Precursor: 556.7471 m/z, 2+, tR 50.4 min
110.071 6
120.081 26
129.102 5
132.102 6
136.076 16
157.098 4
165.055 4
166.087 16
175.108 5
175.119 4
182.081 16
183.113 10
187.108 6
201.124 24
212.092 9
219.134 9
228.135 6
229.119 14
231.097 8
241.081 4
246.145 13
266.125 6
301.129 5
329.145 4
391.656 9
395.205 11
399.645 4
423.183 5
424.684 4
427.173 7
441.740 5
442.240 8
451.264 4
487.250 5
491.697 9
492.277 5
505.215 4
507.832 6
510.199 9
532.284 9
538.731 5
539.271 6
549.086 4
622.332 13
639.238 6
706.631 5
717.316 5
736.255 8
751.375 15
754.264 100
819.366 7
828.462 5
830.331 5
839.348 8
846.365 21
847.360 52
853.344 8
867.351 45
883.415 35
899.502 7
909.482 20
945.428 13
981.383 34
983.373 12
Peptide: HQDEEDINI - 0.99
PTMs: none | Formula: C45H69N13O20 | Calculated monoisotopic mass: 1111.4782 Da | Precursor error: +1.3 ppm | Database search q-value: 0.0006 | Source protein: Transcription initiation factor TFIID subunit 7 (TAF7, Q15545) | Measured neutral mass: 1111.480 Da
Peak labels:
110.071 6 imm(H)
120.081 26 ?
129.102 5 ?
132.102 6 y(1)+
136.076 16 ?
157.098 4 ?
165.055 4 ?
166.087 16 ?
175.108 5 ?
175.119 4 ?
182.081 16 ?
183.113 10 ?
187.108 6 ?
201.124 24 ?
212.092 9 ?
219.134 9 ?
228.135 6 y(2)-H2O+
229.119 14 y(2)-NH3+
231.097 8 ?
241.081 4 ?
246.145 13 y(2)+
266.125 6 b(2)+
301.129 5 ?
329.145 4 ?
391.656 9 ?
395.205 11 ?
399.645 4 ?
423.183 5 ?
424.684 4 ?
427.173 7 ?
441.740 5 ?
442.240 8 ?
451.264 4 ?
487.250 5 ?
491.697 9 ?
492.277 5 ?
505.215 4 ?
507.832 6 ?
510.199 9 b(4)+
532.284 9 ?
538.731 5 ?
539.271 6 ?
549.086 4 ?
622.332 13 ?
639.238 6 b(5)+
706.631 5 ?
717.316 5 ?
736.255 8 b(6)-H2O+
751.375 15 ?
754.264 100 b(6)+
819.366 7 ?
828.462 5 ?
830.331 5 ?
839.348 8 ?
846.365 21 ?
847.360 52 ?
853.344 8 ?
867.351 45 b(7)+
883.415 35 ?
899.502 7 ?
909.482 20 ?
945.428 13 ?
981.383 34 ?
983.373 12 ?

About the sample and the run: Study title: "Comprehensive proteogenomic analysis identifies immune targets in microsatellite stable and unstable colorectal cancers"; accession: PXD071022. The sample was prepared from Homo sapiens. Conditions of this sample: material: primary tumor tissue (colon); clinical group: colorectal adenocarcinoma; extract: HLA class I peptides (W6/32 immunoprecipitation). Protease: none. MS instrument: Orbitrap Ascend.